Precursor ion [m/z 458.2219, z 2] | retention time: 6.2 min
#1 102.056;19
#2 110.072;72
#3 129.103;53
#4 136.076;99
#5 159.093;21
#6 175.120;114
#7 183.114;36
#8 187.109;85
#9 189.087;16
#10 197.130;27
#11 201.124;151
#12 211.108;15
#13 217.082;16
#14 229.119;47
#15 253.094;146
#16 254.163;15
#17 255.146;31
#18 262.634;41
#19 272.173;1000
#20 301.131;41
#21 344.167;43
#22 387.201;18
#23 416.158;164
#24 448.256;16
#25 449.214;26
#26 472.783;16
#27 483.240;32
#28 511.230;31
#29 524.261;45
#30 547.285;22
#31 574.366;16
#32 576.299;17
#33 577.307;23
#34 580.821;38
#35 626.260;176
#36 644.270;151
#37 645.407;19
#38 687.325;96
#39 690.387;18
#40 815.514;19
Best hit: EVYHDPR - 99%
Mods: none | Theoretical neutral mass: 914.4246 Da | Bonds covered: 5 of 6 | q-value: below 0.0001 | Protein: ABC transporter periplasmic binding domain protein (DEACI_0593, A0A8S0XV21) | Position in protein: 266-272
Peak assignments:
102.056: a1
110.072: Imm-H
136.076: Imm-Y
175.120: y1
201.124: a2
211.108: b2-H2O
229.119: b2
253.094: int(HD)
254.163: y2-H2O
255.146: y2-NH3
262.634: y4++
272.173: y2
301.131: int(YH)
344.167: y5++
387.201: y3
416.158: int(YHD)
449.214: p-H2O++
511.230: b4-H2O
524.261: y4
626.260: b5-H2O
644.270: b5
687.325: y5

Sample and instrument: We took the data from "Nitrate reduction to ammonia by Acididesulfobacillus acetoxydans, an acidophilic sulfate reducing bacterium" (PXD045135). Taxon: Acididesulfobacillus acetoxydans. Sample conditions: strain: DSM 29876; material: cells; medium: anoxic basal medium with glycerol and yeast extract; time: mid-exponential phase; treatment: nitrate as electron acceptor (20 mM nitrate). Proteins were digested with trypsin. The instrument was Orbitrap Exploris 480, and the fragmentation method was HCD.